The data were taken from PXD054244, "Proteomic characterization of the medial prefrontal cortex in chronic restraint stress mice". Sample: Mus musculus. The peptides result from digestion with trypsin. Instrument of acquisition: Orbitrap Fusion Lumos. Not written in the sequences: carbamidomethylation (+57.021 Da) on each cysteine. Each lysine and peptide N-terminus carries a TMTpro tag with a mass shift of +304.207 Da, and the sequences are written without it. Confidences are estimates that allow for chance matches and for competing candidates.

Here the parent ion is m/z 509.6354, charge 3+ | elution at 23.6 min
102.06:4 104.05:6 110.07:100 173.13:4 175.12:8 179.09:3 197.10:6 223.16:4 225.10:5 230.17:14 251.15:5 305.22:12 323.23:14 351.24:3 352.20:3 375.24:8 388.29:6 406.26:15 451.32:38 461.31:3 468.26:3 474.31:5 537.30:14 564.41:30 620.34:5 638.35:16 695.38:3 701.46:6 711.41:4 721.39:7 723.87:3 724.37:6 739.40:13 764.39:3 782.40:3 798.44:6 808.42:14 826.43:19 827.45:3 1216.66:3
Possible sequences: {"TMTTSHLK": "almost certain"}
Elemental formula: C54[13C]14H117N13[15N]4O19S
Theoretical neutral mass: 1525.8783 Da
Mass error: +3.9 ppm
Bond coverage: 7 of 7
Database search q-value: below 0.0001
Protein's organism: Mus musculus
Order not fixed by the main ion series: none
Peak identities: imm H 110.07; y1 451.32; y2 564.41; b5 826.43; b3 638.35; b1 406.26; b5-H2O 808.42; b2 537.30; b4 739.40; whole tag 305.22; b4-H2O 721.39; a5 798.44; y3 701.46; imm M 104.05; int(SH-CO) 197.10; int(SH) 225.10; b3-H2O 620.34; int(HL) 251.15; a4 711.41; int(HL-CO) 223.16; y3++ 351.24